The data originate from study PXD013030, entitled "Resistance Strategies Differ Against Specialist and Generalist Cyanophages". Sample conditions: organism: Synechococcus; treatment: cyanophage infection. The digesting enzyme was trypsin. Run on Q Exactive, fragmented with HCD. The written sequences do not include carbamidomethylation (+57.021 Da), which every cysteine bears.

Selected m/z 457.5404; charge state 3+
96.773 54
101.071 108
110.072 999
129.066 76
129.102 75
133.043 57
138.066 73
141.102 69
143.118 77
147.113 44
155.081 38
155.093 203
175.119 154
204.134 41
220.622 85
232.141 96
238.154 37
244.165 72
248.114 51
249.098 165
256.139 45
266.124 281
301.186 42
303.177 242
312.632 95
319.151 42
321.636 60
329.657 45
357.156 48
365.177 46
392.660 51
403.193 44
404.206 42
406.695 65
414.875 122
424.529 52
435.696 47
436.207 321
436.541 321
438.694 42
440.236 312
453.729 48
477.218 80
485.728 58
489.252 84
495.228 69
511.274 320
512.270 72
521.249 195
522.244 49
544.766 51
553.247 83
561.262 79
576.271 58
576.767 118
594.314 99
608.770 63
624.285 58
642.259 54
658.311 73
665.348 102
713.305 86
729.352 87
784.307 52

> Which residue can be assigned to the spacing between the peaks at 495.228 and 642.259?
With a residue mass of 147.035, methionine (M) with oxidation matches the gap of 147.031.

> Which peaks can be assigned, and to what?
y1 +R = 175.119, y2 +G = 232.141, y3 +A = 303.177, y4 +H = 440.236, y4++ = 220.622, y5 +A = 511.274, y5++ = 256.139, y6 +M(ox) = 658.311, y6++ = 329.657, y7 +A = 729.352, y7++ = 365.177, y8++ +M(ox) = 438.694, y11++ +AGT = 553.247, b2 +HQ = 266.124, b5 +AGT = 495.228, b5++ = 248.114, b6 +M(ox) = 642.259, b6++ = 321.636, b7 +A = 713.305, b7++ = 357.156, y6-CH4SO = 594.314, y7-CH4SO = 665.348, y8-CH4SO++ = 406.695, y11-CH4SO++ = 521.249, y12-NH3++ = 608.770, b2-NH3 = 249.098, b3-H2O = 319.151, b5-H2O = 477.218, b6-H2O++ = 312.632, p-CH4SO+++ = 436.207, int(AG) = 129.066, imm Q = 101.071, imm H = 110.072, p-CH4SO+++ isotope = 436.541

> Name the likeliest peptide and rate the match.
HQAGTM(ox)AM(ox)AHAGR
Confidence in the match: 0.99

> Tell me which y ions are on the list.
y1, y2, y3, y4, y5, y6, y7, y8 and y11.